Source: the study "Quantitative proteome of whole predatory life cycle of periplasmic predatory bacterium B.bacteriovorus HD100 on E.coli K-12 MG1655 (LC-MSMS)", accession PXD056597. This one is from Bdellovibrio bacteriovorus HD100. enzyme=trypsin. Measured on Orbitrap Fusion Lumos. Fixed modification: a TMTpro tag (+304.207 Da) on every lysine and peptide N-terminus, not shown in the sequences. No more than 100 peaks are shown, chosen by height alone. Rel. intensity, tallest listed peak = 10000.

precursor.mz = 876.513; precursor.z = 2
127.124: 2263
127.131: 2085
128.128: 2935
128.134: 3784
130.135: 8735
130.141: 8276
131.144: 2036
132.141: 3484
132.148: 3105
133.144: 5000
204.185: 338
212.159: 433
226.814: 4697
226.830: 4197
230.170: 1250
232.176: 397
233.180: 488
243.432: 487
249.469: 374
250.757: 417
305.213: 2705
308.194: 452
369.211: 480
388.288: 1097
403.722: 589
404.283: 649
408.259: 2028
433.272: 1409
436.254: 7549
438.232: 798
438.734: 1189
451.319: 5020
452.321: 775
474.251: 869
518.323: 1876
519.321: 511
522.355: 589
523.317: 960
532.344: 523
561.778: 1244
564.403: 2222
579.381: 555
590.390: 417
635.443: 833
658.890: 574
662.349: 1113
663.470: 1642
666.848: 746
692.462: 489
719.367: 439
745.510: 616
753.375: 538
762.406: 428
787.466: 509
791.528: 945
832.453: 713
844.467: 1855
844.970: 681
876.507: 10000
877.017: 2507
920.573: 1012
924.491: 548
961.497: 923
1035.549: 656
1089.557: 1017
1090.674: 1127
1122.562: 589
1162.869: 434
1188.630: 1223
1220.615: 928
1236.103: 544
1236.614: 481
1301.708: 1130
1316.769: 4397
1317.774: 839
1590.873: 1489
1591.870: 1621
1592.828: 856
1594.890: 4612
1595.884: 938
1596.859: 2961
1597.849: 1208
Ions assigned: 451.319 y1+ +K | 564.403 y2+ +L | 663.470 y3+ +V | 791.528 y4+ +Q | 920.573 y5+ +E | 1090.674 y7+ +GL | 1316.769 y9+ +PE | 658.890 y9++ | 436.254 b1+ +M | 662.349 b3+ +PE | 719.367 b4+ +G | 832.453 b5+ +L | 961.497 b6+ +E | 1089.557 b7+ +Q | 1188.630 b8+ +V | 1301.708 b9+ +L | 408.259 a1+ | 876.507 p++ | 305.213 tag ion | 127.124 tag reporter | 127.131 tag reporter | 128.128 tag reporter | 128.134 tag reporter | 130.135 tag reporter | 130.141 tag reporter | 131.144 tag reporter | 132.141 tag reporter | 132.148 tag reporter | 133.144 tag reporter | 452.321 y1+ M+1 | 1317.774 y9+ M+1
Top candidate: MPEGLEQVLK - 99%
Mods: only the fixed ones
Molecular formula: C66[13C]14H136N14[15N]4O22S
Calculated mass: 1751.0148 Da
Matched intensity: 62%
Backbone bonds with an ion: 8 of 9
Source protein: Secreted protein (Bd3835, Q6MGT6)
Location: 64-73
Taxon: Bdellovibrio bacteriovorus
Residues the ladder does not order: P2-E3